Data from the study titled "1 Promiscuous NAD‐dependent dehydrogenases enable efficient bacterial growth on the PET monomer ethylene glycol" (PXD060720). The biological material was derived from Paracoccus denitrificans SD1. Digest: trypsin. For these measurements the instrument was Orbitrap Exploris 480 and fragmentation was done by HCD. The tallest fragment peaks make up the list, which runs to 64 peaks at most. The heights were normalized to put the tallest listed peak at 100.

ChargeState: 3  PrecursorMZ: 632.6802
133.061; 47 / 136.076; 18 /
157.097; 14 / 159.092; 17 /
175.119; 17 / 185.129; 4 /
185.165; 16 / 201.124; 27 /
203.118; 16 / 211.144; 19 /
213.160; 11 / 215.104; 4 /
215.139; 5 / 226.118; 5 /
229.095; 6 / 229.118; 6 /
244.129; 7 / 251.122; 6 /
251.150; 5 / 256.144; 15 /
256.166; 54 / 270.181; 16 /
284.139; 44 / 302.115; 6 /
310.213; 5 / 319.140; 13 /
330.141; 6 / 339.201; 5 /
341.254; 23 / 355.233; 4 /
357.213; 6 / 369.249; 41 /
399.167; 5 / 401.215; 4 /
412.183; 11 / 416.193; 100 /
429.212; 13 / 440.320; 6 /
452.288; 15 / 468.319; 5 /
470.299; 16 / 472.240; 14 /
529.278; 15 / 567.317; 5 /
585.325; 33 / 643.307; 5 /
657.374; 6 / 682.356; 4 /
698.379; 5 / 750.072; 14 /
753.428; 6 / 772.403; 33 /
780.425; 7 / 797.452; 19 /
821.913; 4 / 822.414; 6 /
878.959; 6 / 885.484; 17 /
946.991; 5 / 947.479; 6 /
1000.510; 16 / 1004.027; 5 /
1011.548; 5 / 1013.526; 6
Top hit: VGVIVTGGNVDLDKLPWN (99%)
PTMs: none
Precursor mass error: +1.8 ppm
Explained intensity: 73%
Backbone bonds with an ion: 13 of 17
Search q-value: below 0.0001
Taxon: Paracoccus denitrificans
Precursor neutral mass: 1895.019 Da
Matched peaks: y1 (133.061), b2 (157.097), imm. W (159.092), internal-VI-CO (185.165), internal-VT (201.124), internal-LP (211.144), internal-VI (213.160), internal-VD (215.104), internal-GGN (229.095), internal-DL (229.118), internal-DK (244.129), internal-PW-CO (256.144), b3 (256.166), internal-GVI (270.181), internal-PW (284.139), y2-NH3 (302.115), y2 (319.140), internal-TGGN (330.141), a4 (341.254), internal-LDK (357.213), b4 (369.249), y3-NH3 (399.167), y3 (416.193), a5 (440.320), b5 (468.319), internal-LDKL (470.299), internal-DLDK (472.240), y4 (529.278), y5 (657.374), y6 (772.403), b9-NH3 (780.425), b9 (797.452), y7 (885.484), y8 (1000.510), b11 (1011.548)